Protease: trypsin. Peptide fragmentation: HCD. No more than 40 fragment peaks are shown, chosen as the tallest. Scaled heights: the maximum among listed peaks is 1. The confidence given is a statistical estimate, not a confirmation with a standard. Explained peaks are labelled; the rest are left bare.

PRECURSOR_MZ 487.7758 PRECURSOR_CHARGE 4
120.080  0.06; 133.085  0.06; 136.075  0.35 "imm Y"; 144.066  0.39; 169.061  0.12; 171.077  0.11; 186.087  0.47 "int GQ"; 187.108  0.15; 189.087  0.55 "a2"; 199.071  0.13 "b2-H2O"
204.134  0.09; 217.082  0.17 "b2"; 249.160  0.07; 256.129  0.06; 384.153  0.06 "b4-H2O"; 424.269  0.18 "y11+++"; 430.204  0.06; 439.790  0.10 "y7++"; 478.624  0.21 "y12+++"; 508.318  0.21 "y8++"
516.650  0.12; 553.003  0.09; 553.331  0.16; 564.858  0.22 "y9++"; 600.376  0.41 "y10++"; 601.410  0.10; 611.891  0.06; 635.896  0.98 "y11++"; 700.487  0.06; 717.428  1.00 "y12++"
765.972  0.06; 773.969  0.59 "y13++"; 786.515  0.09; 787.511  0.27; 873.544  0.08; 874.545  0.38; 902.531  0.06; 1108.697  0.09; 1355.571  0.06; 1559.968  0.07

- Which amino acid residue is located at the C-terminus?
  R, arginine.

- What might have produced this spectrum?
  DTGQLYAALHHRILALR
Chance of being right: 99%

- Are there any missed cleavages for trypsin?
  Missed after R12; count 1.

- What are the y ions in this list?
  y7, y8, y9, y10, y11, y12 and y13.

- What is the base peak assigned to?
  At m/z 717.428: y12++, corresponding to the last 12 residues (YAALHHRILALR), charge 2+.

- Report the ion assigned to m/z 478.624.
  m/z 478.624 is due to y12+++, that is, the last 12 residues (YAALHHRILALR), charge 3+.